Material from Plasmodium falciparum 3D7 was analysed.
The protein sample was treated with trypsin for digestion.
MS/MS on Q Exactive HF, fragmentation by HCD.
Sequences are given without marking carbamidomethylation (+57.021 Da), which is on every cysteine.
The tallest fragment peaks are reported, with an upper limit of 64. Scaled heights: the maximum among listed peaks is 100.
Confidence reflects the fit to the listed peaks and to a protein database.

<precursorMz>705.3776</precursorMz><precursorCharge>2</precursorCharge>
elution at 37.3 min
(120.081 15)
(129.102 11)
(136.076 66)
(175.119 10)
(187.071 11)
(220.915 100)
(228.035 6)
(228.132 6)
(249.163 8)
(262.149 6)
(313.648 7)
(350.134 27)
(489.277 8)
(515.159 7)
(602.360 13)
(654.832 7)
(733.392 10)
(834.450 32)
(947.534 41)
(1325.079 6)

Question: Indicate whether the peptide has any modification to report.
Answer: No, nothing to report.

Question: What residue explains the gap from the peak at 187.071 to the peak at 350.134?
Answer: The gap comes to 163.063. The residue that fits is tyrosine (Y), residue mass 163.063.

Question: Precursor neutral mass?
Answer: 1408.741 Da, found by subtracting 1.00728 from the m/z and multiplying the difference by 2.

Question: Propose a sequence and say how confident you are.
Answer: GEYILTMLNISR - high, 99%

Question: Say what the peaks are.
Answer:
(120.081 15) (?)
(129.102 11) (?)
(136.076 66) (immonium Y)
(175.119 10) (y1)
(187.071 11) (b2)
(220.915 100) (?)
(228.035 6) (?)
(228.132 6) (internal LN)
(249.163 8) (?)
(262.149 6) (y2)
(313.648 7) (?)
(350.134 27) (b3)
(489.277 8) (y4)
(515.159 7) (?)
(602.360 13) (y5)
(654.832 7) (?)
(733.392 10) (y6)
(834.450 32) (y7)
(947.534 41) (y8)
(1325.079 6) (?)

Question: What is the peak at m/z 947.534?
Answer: m/z 947.534: y8, the last 8 residues (LTMLNISR), charge 1+.